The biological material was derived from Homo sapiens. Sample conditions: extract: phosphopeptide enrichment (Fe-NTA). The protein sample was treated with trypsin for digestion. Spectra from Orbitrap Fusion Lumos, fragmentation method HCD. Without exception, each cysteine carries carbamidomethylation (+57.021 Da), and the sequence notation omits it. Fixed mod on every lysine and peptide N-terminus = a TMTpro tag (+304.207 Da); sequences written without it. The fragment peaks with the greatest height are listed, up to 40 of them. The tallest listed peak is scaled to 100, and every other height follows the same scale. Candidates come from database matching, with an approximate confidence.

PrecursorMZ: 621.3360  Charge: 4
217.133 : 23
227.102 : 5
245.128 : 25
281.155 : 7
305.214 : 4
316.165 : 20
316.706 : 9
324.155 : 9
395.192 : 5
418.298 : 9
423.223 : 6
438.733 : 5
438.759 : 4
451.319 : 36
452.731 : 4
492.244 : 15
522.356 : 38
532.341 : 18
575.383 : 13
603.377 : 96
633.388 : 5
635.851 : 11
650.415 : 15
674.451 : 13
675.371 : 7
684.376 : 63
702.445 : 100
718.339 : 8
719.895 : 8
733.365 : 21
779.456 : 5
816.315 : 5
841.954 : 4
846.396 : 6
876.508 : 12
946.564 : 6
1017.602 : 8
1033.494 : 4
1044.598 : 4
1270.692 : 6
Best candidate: LGGAVPFAPPEVS(+79.97)PEQAK
Assignment confidence: secure, 99%
PTMs: phosphorylation on S13
Mass error: -0.7 ppm
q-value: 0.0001
Taxon: Homo sapiens
Assigned peaks:
int(PF-CO) 217.133
int(PE) 227.102
int(PF) 245.128
intact tag 305.214
int(PFA) 316.165
int(PPE) 324.155
int(APPE) 395.192
b1 418.298
int(PPEV) 423.223
y5²⁺ 438.759
y1 451.319
y2 522.356
b3 532.341
a4 575.383
b4 603.377
y3-NH3 633.388
y9-H3PO4²⁺ 635.851
y3 650.415
a5 674.451
y10-H3PO4²⁺ 684.376
b5 702.445
y11-H3PO4²⁺ 719.895
y10²⁺ 733.365
y4 779.456
y13-H3PO4²⁺ 841.954
y5 876.508
b7 946.564
b8 1017.602
y7-H3PO4 1044.598
y9-H3PO4 1270.692